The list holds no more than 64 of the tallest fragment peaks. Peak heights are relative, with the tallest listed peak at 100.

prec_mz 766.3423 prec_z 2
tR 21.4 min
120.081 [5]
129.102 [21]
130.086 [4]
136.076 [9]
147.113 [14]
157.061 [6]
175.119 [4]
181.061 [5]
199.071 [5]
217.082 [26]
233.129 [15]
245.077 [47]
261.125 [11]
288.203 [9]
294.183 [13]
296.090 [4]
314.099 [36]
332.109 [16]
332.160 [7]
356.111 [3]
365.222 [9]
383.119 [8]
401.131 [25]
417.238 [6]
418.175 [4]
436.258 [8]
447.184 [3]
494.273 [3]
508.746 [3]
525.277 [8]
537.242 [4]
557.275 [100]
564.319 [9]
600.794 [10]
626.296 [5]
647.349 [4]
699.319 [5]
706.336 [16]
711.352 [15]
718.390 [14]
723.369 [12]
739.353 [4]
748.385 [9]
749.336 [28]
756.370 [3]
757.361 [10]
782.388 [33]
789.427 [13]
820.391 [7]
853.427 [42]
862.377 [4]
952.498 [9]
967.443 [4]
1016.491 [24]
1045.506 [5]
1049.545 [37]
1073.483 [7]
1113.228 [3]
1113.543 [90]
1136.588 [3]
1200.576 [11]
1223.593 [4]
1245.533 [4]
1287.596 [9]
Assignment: DESSPYAAM(+15.99)QAAFK
How sure: secure
Error: +2.6 ppm
Cleavages seen: 12 of 13
Source protein: Small ribosomal subunit protein uS11 (rps11, Q6LXM9)
Position in protein: 44-57
Species: Methanococcus maripaludis
Measured neutral mass: 1530.670 Da
Residues whose order the peaks leave open: D1-E2
Assignments: {"557.275": "y10++", "1113.543": "y10", "245.077": "b2", "853.427": "y8", "1049.545": "y10-CH4SO", "314.099": "b3-H2O", "782.388": "y7", "217.082": "a2", "401.131": "b4-H2O", "1016.491": "y9", "129.102": "y1-H2O", "332.109": "b3", "711.352": "y6", "233.129": "int PY-CO", "147.113": "y1", "718.390": "y7-CH4SO", "294.183": "y2", "789.427": "y8-CH4SO", "1200.576": "y11", "261.125": "int PY", "600.794": "y11++", "136.076": "imm(Y)", "365.222": "y3", "564.319": "y5", "952.498": "y9-CH4SO", "525.277": "y10-CH4SO++", "436.258": "y4", "332.160": "int PYA", "120.081": "imm(F)", "647.349": "y6-CH4SO", "130.086": "y1-NH3", "418.175": "int AAM(+15.99)Q", "508.746": "y9++"}

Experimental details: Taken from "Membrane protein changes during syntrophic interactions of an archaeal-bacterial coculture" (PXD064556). Organisms in this study: Nitratidesulfovibrio vulgaris str. Hildenborough and Methanococcus maripaludis S2. Experimental condition: treatment: monoculture; material: whole cells; medium: CCMA medium, anaerobic, 37 °C; time: stationary phase. Protease used: trypsin. Run on Orbitrap Exploris 480, fragmented with HCD.